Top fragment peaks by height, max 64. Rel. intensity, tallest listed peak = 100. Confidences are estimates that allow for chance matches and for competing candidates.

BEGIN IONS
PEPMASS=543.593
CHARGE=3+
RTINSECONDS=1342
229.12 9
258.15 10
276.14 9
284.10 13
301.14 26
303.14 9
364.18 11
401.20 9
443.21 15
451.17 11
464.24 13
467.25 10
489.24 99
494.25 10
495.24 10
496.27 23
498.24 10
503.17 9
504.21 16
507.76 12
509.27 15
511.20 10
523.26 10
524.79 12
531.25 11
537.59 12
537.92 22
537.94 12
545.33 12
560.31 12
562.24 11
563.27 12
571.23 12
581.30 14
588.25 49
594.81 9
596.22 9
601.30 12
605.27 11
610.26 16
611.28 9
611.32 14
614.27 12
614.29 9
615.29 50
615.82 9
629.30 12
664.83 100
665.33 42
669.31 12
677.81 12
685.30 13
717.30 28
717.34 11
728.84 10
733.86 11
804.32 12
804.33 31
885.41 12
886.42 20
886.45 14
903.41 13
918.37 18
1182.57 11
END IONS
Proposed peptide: YHVSEKPY[+79.9663]GIVEK 90%
Calculated monoisotopic mass: 1627.7647 Da
Explained intensity: 39%
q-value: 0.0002
Protein: NADH dehydrogenase [ubiquinone] 1 beta subcomplex subunit 6 (NDUFB6, O95139)
Organism: Homo sapiens
Observed mass: 1627.757 Da
Order not fixed by the main ion series: S4-K6, P7-Y8, I10-K13
Fragment ions: y5 = 545.33; y7 = 885.41; y7²⁺ = 443.21; y10²⁺ = 615.29; y11²⁺ = 664.83; y12³⁺ = 489.24; b2 = 301.14; b9²⁺ = 571.23; y2-H2O = 258.15; y9-NH3²⁺ = 563.27; b6-NH3²⁺ = 364.18; b9-H2O²⁺ = 562.24; parent-H2O³⁺ = 537.59; parent-NH3³⁺ = 537.92; int(PY[+79.9663]GI) = 511.20; int(PY[+79.9663]GIV) = 610.26

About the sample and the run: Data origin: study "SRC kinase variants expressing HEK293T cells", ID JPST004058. The biological source of the sample is Homo sapiens. Sample conditions: strain: HEK293T; material: cell lysate; extract: TiO2 phosphopeptide enrichment. enzyme=trypsin.